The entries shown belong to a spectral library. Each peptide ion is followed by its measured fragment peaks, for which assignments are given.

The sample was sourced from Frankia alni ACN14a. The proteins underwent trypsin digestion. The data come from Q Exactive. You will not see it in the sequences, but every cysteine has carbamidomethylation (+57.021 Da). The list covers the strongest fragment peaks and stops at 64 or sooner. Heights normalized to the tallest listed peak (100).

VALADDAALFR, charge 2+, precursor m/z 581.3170
763.410/100
692.372/90 y6
286.140/90
579.289/73
991.521/61 y9
143.118/53 a2
171.113/50 b2
300.155/36 LAD internal
876.495/28
86.097/26 immonium L/I
379.209/26
371.186/23
508.252/23
201.123/20
1062.557/19 y10
229.118/14
185.128/14
175.119/12 y1
470.260/12 b5
120.081/10 immonium F
399.227/10
185.165/10
371.232/9
950.477/9
362.183/9
232.140/7
357.177/7
213.160/7
837.397/6
353.181/5
425.239/5
442.265/5 a5
484.279/5
157.134/5
284.196/5 b3
158.093/4 y1-17
239.176/4
343.197/4
312.155/4
708.355/4
413.239/3
214.155/3
325.189/3
215.114/3
201.088/3
731.408/3
129.103/3
110.072/2
298.213/2
215.439/2
326.170/2
746.387/2
242.150/2
215.138/2
556.780/2
354.202/2
314.171/2
157.109/2 y1-18
675.345/2 y6-17
197.128/1
674.362/1 y6-18
112.088/1 immonium R-17
256.166/1 ALA internal
355.235/1 b4
Match confidence: 0.99

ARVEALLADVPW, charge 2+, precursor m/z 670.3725
302.150/100 y2
939.526/89 b9
1038.594/25 b10
205.097/9 y1
640.380/6 b6
227.175/6 LL internal
175.090/5
900.525/4
127.087/4
753.463/4 b7
173.128/3
1010.602/3 a10
175.119/3
999.592/3
130.065/3
199.180/3 LL-28 internal
1136.612/3
300.156/2 VEA internal
120.081/2
824.504/2 b8
188.071/2
185.128/2 AL internal
136.076/2
729.473/2
1007.553/2
938.525/2
203.085/2
456.257/2 b4
616.386/2
185.165/2
615.385/2
643.389/2
377.235/2 b7^2+
340.259/2
157.134/2 AL-28 internal
867.538/2
1112.682/1
768.407/1
892.540/1
201.123/1
401.221/1 y3
841.532/1
110.072/1
728.473/1
500.353/1
215.139/1
187.144/1
527.292/1 b5
197.129/1 VP internal
644.380/1
213.160/1
572.351/1
159.092/1 immonium W
Match confidence: 0.99